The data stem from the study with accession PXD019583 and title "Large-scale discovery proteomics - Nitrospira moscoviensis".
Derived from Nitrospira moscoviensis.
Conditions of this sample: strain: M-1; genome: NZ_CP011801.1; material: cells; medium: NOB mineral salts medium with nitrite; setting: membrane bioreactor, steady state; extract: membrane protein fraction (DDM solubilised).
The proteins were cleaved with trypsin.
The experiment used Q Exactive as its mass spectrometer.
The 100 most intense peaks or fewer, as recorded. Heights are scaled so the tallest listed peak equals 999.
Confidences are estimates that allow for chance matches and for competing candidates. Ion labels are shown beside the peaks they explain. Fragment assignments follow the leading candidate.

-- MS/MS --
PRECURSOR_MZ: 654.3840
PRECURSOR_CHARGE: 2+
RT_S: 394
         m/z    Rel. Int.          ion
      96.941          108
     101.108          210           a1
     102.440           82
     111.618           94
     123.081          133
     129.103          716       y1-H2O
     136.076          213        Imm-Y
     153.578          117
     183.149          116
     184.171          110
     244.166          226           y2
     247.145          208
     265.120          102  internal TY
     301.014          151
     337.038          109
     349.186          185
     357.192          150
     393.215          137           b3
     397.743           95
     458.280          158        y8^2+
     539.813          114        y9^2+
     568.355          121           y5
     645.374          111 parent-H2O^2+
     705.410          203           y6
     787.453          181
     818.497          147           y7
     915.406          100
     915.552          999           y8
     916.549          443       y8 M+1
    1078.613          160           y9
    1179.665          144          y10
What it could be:
- KTYPIHRPAPK: 99%
Modifications: none; Calculated monoisotopic mass: 1306.7510 Da; Precursor mass error: +1.9 ppm; Cleavages seen: 7 of 10; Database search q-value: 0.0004; Species: Nitrospira moscoviensis; Precursor neutral mass: 1306.753 Da; Order not shown by the fragments: R7-A9, P10-K11